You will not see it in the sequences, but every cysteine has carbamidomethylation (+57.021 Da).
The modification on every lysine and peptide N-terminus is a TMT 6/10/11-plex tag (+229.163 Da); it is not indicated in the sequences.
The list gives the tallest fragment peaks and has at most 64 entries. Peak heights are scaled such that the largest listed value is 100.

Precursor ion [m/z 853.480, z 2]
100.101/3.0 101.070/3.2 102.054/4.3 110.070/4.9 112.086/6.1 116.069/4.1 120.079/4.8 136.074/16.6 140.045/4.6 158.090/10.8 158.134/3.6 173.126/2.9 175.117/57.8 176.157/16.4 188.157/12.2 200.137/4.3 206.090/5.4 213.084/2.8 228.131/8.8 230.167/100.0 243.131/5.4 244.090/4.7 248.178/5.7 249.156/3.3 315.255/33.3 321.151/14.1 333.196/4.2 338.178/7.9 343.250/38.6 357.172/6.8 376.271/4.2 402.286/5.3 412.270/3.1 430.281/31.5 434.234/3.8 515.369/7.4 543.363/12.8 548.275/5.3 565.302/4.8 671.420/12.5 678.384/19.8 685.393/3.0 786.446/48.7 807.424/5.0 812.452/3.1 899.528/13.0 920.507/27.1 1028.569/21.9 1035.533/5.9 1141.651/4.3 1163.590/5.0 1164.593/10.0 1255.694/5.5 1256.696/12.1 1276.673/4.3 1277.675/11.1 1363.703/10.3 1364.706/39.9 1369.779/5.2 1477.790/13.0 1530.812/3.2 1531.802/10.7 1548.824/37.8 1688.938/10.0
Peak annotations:
y1 +R 175.117
y2 +Y 338.178
y4 +NL 565.302
y5 +L 678.384
y6 +E 807.424
y7 +I 920.507
y8 +D 1035.533
y9 +Q 1163.590
y10 +L 1276.673
y11 +S 1363.703
b1 +L 343.250
b2 +S 430.281
b3 +L 543.363
b4 +Q 671.420
b5 +D 786.446
b6 +I 899.528
b7 +E 1028.569
b8 +L 1141.651
b9 +N 1255.694
y1-NH3 158.090
y2-NH3 321.151
y3-NH3 434.234
y4-NH3 548.275
b2-H2O 412.270
a1 315.255
a2 402.286
a3 515.369
internal LN-CO 200.137
internal LN 228.131
internal IE 243.131
internal QD 244.090
internal LQD 357.172
Q immonium 101.070
E immonium 102.054
R-NH3 immonium 112.086
Y immonium 136.074
whole tag 230.167
Proposed peptides:
* LSLQDIELNLYR - 0.99
Mods: only the fixed ones | Elemental formula: C74[13C]4H129N18[15N]O23 | Theoretical neutral mass: 1704.9613 Da | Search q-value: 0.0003 | From protein: Death domain-containing protein (NEMVEDRAFT_v1g237924, A7RFT1) | Taxon: Nematostella vectensis | Order not shown by the fragments: none

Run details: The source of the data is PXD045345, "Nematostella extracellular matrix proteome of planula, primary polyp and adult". The sample was sourced from Nematostella vectensis. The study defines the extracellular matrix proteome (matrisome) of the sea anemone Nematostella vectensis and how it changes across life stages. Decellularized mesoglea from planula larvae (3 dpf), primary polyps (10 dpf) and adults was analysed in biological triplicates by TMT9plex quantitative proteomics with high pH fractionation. Sample details: material: decellularized mesoglea (extracellular matrix). Digestion of the proteins employed trypsin. Instrument = Q Exactive.